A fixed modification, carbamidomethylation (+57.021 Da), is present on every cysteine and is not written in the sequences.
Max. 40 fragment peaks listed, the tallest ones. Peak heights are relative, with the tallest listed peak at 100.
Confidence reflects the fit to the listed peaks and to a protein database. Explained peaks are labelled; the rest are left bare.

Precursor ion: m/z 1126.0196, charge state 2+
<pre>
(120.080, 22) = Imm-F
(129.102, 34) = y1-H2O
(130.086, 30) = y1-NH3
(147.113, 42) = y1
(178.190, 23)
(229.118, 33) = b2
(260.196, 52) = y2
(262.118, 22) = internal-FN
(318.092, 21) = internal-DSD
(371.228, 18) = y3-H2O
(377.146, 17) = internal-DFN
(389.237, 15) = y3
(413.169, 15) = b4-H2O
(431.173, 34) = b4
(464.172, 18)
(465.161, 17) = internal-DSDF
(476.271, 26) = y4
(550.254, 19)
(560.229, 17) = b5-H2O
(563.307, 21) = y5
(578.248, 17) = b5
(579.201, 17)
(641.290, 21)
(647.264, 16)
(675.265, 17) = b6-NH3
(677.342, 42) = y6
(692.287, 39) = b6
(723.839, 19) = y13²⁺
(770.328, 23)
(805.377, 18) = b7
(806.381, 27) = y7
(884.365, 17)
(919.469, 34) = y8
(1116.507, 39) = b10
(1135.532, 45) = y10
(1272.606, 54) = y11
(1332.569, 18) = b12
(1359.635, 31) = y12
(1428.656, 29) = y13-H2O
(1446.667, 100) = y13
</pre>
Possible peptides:
1. LDSDFNISSHSELENSSELK	99%
Modified residues: none; Formula: C94H147N25O39; Calculated mass: 2250.0288 Da; Matched intensity: 86%; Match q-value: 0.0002; Neutral mass: 2250.025 Da

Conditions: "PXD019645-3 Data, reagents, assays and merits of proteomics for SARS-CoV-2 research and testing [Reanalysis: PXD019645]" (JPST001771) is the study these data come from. Cell lysates digested, peptides fractionated into many fractions (possibly stable isotope labelled), analysed by LC-MS/MS on an Orbitrap Fusion Lumos; reanalysed with MaxQuant. The sample: material: cells. Enzyme: trypsin. The mass spectrometer was Orbitrap Fusion Lumos.